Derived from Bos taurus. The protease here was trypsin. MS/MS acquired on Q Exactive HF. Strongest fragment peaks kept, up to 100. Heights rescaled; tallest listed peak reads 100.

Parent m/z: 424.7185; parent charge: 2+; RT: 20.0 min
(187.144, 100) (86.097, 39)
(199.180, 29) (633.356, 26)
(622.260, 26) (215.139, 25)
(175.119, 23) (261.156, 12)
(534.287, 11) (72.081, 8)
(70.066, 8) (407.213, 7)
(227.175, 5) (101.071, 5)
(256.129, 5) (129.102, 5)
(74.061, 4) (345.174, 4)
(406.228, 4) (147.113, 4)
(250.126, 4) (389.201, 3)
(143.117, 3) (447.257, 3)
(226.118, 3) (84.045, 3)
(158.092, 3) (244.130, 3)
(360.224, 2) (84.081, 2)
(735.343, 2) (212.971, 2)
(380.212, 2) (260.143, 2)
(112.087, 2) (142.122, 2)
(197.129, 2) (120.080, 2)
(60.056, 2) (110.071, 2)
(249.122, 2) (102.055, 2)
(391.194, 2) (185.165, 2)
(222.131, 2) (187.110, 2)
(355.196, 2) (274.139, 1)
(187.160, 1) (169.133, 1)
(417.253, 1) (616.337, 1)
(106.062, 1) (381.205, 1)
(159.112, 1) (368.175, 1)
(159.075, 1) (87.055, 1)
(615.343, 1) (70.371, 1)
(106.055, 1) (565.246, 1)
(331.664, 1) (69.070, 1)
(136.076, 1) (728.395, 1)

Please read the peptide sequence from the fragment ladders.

The neutral mass of the precursor (m/z 424.7185, 2+) is 847.422 Da.

From the C-terminus, the y series, with water plus one proton (19.018) as its origin:
y1 175.119: +156.101 = R
y3 391.194: +216.075 = maybe D + T, or E + S; order not shown
y4 565.246: +174.052 = C(+71.04)
y5 622.260: +57.014 = G
y6 735.343: +113.083 = L/I
Delta mass, final y ion to intact peptide (MH+): 113.09 = L/I

These singly charged ions give only part of the sequence: LLGC(pam)[gap 216.075]R. Leu and Ile weigh the same, so both are written L.

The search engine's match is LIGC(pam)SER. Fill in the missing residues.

216.075 Da is SE, whose residues add up to 216.075.
Calculated mass 847.422 Da; observed 847.422 Da.

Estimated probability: 0.95
Ions assigned: 175.119 [y1] | 391.194 [y3] | 565.246 [y4] | 622.260 [y5] | 735.343 [y6] | 368.175 [y6 2+] | 227.175 [b2] | 158.092 [y1-NH3] | 199.180 [a2] | 84.045 [imm(E-H2O)] | 86.097 [imm(L/I)] | 102.055 [imm(E)] | 112.087 [imm(R-NH3)]
Looks chimeric with: TIVSSVNK/2 at m/z 424.25, with 147.113 [y1] | 215.139 [b2] | 261.156 [y2] | 360.224 [y3] | 447.257 [y4] | 534.287 [y5] | 633.356 [y6]